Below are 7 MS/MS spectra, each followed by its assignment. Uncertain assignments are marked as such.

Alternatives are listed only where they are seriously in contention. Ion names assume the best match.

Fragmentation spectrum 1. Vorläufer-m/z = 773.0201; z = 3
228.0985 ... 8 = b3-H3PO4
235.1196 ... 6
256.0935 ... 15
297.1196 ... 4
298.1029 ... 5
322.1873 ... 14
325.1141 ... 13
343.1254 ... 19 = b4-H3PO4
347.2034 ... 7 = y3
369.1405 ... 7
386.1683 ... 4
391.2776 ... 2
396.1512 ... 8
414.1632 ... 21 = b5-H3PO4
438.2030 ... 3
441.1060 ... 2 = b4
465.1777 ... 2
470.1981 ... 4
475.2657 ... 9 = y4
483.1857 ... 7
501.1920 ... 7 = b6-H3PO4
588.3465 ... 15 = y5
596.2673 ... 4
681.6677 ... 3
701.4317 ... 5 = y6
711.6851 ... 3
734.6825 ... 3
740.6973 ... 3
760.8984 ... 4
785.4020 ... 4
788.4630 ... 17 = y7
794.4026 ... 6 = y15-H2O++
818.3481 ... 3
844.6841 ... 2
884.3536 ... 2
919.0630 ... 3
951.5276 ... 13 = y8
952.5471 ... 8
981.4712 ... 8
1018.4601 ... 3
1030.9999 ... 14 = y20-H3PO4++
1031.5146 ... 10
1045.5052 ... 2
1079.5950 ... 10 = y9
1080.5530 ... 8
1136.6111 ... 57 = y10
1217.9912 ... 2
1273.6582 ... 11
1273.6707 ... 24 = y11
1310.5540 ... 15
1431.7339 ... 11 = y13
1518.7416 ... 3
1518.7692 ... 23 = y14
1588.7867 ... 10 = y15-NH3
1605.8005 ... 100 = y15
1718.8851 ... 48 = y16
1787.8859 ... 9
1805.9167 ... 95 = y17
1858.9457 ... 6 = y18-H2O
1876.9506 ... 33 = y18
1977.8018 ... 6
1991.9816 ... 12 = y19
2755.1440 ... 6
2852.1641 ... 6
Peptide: SAS(+79.97)DASISSGTHGQYSILQTAR - leaning; or S(+79.97)ASDASISSGTHGQYSILQTAR - doubtful
The peaks do not settle the modification site.
Observed mass: 2316.038 Da

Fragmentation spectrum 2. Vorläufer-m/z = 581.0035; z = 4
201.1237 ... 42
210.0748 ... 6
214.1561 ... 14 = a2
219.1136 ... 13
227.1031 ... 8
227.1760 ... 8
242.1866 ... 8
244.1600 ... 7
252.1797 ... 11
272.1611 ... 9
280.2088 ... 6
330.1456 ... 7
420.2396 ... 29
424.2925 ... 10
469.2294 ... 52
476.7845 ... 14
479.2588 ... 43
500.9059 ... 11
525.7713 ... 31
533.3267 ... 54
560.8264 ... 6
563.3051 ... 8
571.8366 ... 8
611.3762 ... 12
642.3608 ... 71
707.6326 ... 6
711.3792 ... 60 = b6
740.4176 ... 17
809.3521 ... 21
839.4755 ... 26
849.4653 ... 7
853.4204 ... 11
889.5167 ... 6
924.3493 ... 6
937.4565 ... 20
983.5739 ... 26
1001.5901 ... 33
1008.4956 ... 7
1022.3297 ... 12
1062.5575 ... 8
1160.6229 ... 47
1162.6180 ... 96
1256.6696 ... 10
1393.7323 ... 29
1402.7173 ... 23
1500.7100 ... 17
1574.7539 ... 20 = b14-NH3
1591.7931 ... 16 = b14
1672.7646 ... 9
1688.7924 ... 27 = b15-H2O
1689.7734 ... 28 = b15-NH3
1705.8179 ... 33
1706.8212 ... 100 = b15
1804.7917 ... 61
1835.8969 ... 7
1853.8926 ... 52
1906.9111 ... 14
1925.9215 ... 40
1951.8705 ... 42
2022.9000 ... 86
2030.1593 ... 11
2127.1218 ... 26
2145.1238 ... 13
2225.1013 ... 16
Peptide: LQESPRVAELTSLS(+79.97)DEDS(+79.97)GK - doubtful; or LQESPRVAELTS(+79.97)LS(+79.97)DEDSGK - doubtful; or LQESPRVAELTS(+79.97)LSDEDS(+79.97)GK - doubtful; or LQESPRVAELT(+79.97)SLS(+79.97)DEDSGK - doubtful
The peaks do not settle the modification site.
Observed mass: 2319.985 Da

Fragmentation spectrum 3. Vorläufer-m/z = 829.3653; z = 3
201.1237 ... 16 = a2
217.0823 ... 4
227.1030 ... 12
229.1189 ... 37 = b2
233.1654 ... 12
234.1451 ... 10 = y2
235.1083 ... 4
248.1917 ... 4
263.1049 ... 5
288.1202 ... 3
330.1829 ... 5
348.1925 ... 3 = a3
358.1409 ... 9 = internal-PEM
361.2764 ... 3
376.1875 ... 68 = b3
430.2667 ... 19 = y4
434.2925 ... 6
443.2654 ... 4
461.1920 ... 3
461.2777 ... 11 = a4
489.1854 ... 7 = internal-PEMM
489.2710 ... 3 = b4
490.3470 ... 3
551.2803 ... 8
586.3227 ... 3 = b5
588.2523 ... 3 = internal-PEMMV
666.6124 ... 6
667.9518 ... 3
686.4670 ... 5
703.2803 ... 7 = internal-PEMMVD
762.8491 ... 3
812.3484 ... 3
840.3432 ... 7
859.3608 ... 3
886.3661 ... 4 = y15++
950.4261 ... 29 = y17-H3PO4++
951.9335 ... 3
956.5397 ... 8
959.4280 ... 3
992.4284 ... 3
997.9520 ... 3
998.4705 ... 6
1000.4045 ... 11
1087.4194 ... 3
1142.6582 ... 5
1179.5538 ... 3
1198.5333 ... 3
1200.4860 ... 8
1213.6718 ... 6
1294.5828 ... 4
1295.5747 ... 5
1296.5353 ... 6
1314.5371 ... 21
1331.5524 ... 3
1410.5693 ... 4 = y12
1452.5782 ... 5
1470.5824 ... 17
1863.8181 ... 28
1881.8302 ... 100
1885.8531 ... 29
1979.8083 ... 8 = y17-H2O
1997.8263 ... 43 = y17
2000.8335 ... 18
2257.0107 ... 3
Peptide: LDFLPEMMVDHC(+57.02)SLNSS(+79.97)PVSK - tentative; or LDFLPEMMVDHC(+57.02)SLNS(+79.97)SPVSK - doubtful; or LDFLPEMMVDHC(+57.02)S(+79.97)LNSSPVSK - doubtful
The peaks do not settle the modification site.
Observed mass: 2485.074 Da

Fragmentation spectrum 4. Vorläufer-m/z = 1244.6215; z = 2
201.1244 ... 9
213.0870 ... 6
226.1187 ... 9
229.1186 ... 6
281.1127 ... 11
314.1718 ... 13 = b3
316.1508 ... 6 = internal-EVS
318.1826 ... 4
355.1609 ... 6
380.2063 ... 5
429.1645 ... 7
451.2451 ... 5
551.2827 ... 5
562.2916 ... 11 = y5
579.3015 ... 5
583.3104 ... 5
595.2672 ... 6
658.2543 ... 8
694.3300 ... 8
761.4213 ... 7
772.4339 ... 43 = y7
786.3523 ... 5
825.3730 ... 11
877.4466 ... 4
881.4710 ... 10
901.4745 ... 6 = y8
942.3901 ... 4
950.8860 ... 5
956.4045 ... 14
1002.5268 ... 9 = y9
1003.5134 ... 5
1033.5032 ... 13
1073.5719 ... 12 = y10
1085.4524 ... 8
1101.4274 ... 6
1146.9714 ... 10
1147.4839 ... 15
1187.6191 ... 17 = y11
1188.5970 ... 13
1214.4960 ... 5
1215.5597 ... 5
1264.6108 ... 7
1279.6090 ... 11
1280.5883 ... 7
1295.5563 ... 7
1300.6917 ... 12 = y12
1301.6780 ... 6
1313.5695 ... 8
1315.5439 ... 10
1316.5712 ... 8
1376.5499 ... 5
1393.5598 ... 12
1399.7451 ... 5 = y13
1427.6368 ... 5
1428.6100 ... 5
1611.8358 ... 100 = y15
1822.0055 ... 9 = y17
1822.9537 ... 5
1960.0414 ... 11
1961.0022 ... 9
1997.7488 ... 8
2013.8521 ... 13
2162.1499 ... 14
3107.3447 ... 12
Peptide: AIEVSS(+79.97)PLPDVLNATEPLSTAQR - leaning; or AIEVS(+79.97)SPLPDVLNATEPLSTAQR - doubtful
The peaks do not settle the modification site.
Observed mass: 2487.228 Da

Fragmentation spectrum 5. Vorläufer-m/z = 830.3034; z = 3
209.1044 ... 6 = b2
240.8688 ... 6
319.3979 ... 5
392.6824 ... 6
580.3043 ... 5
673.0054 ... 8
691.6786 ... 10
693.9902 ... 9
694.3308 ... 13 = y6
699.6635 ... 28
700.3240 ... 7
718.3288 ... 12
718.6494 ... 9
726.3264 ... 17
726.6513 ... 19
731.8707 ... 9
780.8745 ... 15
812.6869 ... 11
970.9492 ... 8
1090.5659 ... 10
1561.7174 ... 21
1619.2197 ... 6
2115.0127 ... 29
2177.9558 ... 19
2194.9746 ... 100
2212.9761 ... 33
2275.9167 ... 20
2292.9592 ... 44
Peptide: HAS(+79.97)SSDDFSDFSDDSDFSPSEK - doubtful; or HASS(+79.97)SDDFSDFSDDSDFSPSEK - doubtful; or HASSS(+79.97)DDFSDFSDDSDFSPSEK - doubtful; or HASSSDDFS(+79.97)DFSDDSDFSPSEK - doubtful
The peaks do not settle the modification site.
Observed mass: 2487.888 Da

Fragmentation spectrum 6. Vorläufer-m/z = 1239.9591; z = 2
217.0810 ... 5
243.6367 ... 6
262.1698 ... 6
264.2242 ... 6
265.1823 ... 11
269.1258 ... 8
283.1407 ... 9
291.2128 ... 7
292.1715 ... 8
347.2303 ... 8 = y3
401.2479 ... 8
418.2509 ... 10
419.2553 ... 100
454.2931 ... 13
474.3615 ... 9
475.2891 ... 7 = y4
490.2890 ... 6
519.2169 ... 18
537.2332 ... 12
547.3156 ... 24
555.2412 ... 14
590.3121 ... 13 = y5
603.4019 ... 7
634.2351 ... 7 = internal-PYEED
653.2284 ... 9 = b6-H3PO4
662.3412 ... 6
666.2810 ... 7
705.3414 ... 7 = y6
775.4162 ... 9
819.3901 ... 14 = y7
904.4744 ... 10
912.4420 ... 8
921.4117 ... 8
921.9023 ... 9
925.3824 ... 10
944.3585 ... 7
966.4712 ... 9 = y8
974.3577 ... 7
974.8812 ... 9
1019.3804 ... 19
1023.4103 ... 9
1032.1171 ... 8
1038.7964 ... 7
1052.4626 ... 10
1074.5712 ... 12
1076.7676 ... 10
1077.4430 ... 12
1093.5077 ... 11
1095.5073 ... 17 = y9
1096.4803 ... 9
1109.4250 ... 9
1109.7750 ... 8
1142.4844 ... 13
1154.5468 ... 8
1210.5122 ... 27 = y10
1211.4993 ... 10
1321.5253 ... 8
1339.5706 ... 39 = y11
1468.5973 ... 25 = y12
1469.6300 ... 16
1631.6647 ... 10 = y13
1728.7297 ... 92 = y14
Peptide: LS(+79.97)SS(+79.97)SEPYEEDEFNDDQSIK - doubtful; or LSS(+79.97)S(+79.97)SEPYEEDEFNDDQSIK - doubtful; or LSSS(+79.97)S(+79.97)EPYEEDEFNDDQSIK - doubtful; or LS(+79.97)S(+79.97)SSEPYEEDEFNDDQSIK - doubtful
The peaks do not settle the modification site.
Observed mass: 2477.904 Da

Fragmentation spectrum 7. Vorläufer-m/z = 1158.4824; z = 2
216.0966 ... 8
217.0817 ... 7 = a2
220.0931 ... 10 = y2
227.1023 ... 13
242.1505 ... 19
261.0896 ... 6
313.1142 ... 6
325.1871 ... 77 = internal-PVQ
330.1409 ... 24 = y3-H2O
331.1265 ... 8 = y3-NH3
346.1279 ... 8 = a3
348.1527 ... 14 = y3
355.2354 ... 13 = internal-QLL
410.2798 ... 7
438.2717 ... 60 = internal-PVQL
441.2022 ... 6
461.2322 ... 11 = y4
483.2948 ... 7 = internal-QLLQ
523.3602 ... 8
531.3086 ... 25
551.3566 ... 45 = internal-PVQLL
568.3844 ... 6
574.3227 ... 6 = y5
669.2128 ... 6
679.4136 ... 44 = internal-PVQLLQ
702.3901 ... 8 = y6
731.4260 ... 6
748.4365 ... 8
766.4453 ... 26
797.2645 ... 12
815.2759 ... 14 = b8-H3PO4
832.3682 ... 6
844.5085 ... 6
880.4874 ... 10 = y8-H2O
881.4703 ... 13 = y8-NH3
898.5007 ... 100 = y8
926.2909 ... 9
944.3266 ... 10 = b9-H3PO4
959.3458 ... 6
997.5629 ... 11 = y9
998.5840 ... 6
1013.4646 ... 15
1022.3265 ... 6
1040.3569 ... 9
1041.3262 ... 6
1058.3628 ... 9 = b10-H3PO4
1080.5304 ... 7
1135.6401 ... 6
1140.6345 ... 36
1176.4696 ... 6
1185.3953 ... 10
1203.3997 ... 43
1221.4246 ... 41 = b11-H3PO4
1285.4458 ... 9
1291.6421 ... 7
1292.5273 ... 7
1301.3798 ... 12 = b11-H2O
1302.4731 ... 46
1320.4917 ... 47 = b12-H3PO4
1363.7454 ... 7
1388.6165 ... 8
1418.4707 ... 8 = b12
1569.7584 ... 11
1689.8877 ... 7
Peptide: EDEDGAS(+79.97)EENYVPVQLLQSN - confident
Modifications: phosphorylation on S7
Mass error: +1.0 ppm
Observed mass: 2314.950 Da

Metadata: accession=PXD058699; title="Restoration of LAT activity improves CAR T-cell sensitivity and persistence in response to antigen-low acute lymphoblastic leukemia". Source species: Homo sapiens. Digestion: trypsin. For these measurements the instrument was Q Exactive HF-X. Processing: isotope clusters collapsed and converted to charge 1; other peaks left as measured.